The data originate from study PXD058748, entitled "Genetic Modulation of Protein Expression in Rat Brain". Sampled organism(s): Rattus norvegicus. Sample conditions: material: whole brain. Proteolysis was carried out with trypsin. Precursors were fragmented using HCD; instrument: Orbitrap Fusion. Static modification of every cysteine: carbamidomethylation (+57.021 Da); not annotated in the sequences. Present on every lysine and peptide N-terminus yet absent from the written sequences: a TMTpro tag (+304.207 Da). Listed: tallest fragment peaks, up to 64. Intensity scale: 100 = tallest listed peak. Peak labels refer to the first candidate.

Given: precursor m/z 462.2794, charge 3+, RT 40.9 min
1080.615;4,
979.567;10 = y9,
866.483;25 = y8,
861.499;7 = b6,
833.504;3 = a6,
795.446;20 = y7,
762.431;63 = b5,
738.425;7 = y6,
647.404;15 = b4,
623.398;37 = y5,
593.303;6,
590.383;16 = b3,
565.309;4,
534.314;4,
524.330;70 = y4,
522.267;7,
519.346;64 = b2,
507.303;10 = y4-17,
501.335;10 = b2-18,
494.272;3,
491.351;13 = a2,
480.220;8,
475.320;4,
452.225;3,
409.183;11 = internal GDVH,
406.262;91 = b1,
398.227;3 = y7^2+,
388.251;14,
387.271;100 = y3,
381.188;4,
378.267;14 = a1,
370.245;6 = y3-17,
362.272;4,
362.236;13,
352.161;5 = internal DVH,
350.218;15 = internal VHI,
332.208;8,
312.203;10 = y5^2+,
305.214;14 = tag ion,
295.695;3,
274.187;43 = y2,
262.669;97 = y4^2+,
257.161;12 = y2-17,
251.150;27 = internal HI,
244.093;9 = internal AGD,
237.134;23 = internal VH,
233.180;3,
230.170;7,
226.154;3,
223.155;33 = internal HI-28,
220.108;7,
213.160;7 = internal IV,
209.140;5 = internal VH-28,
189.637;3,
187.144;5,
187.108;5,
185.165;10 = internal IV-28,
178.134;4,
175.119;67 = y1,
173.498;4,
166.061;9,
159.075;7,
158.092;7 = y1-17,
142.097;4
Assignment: TLAGDVHIVR (99%)
Precursor mass error: +0.3 ppm; Share of listed intensity explained: 87%; Protein: Vacuolar protein sorting-associated protein 29 (Vps29, B2RZ78)